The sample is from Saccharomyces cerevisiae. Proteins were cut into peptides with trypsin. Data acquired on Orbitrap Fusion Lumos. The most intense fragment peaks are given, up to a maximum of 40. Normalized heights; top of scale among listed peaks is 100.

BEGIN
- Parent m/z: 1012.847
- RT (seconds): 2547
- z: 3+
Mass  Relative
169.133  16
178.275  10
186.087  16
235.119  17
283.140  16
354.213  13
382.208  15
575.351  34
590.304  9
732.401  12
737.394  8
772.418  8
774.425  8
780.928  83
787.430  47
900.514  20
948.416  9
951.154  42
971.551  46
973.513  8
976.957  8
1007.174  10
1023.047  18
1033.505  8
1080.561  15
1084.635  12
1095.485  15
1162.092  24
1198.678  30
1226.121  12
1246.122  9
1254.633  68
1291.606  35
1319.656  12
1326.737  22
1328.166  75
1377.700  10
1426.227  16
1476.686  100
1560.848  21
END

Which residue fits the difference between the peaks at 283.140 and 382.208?
The observed gap, 99.068, agrees with the residue mass of valine (V), 99.068.

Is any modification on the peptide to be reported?
None.

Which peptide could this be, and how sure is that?
ANPVFGQYDVNRDPHQNIALPDSLLSR 98%

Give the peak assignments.
1476.686  b_13
780.928  y_14++
1328.166  y_23++
1254.633  y_22++
787.430  y_7
971.551  y_9
951.154  y_25+++
575.351  y_5
1198.678  y_11
1162.092  y_20++
1326.737  y_12
1560.848  y_14
900.514  y_8
1023.047  y_18++
235.119  internal PH
186.087  b_2
1426.227  y_25++
283.140  b_3
382.208  b_4
1080.561  y_19++
354.213  a_4
1084.635  y_10
1319.656  y_23-NH3++
732.401  y_13++
1226.121  y_21++
1377.700  y_24++
1007.174  precursor-NH3+++
1246.122  y_22-NH3++
590.304  internal PHQNI
976.957  b_17++
973.513  y_17++
772.418  y_14-NH3++
1033.505  b_18++